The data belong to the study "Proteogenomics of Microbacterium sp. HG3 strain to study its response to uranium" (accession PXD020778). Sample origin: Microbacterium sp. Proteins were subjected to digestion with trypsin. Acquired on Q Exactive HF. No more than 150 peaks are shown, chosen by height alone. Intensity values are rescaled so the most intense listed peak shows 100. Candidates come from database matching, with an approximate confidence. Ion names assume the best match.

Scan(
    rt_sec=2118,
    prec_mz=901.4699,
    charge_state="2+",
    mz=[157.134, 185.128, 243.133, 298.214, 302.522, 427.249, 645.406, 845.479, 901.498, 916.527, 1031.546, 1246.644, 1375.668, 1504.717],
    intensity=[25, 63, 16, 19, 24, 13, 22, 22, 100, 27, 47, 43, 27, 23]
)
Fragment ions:
- 645.406: y(6)
- 845.479: y(8) +AE
- 916.527: y(9) +A
- 1031.546: y(10) +D
- 1246.644: y(12) +SQ
- 1375.668: y(13) +E
- 1504.717: y(14) +E
- 185.128: b(2) +AI
- 298.214: b(3) +I
- 427.249: b(4) +E
- 157.134: a(2)
- 243.133: IE internal
Match: AIIEESQDAAEGTLARK (confident, 99%)
Modifications: none | Elemental formula: C75H128N22O29 | Theoretical neutral mass: 1800.9218 Da | Mass error: +1.9 ppm | Backbone bonds with an ion: 8 of 16 | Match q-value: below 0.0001